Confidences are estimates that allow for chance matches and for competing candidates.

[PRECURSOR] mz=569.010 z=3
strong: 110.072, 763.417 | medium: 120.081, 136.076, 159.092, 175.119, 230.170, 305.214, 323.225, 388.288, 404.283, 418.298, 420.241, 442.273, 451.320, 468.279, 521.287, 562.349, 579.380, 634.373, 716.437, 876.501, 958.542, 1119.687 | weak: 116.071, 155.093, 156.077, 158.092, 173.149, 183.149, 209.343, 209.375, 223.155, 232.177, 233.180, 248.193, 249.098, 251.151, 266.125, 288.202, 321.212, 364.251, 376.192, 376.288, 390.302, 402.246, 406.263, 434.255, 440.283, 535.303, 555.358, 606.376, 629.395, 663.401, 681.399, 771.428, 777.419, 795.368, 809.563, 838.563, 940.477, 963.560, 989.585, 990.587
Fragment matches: 451.32: y1 +K(+304.21); 579.38: y2 +Q; 716.44: y3 +H; 420.24: b1 +(+304.21)-D; 521.29: b2 +T; 634.37: b3 +L; 763.42: b4 +E; 876.50: b5 +L; 989.59: b6 +L; 562.35: y2-NH3; 606.38: a3; 223.16: LH-CO internal; 251.15: LH internal; 266.13: HQ internal; 110.07: immonium H; 305.21: intact tag
Peptide candidates:
#1 (+304.21)-DTLELLHQK(+304.21) (99%)
Mods: a TMTpro tag on the N-terminus and a TMTpro tag on K9; Elemental formula: C64[13C]14H131N15[15N]4O22; Calculated monoisotopic mass: 1704.0067 Da; Share of listed intensity explained: 53%; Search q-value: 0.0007; Protein: TBC1 domain family member 2B (TBC1D2B, Q9UPU7); Taxon: Homo sapiens; Order not fixed by the main ion series: none

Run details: Species sampled: Homo sapiens. Peptides were produced with trypsin as the protease. The instrument in this experiment was Q Exactive HF-X. These are deconvoluted peaks, so an ion of higher charge, the precursor included, can appear at its 1+ m/z.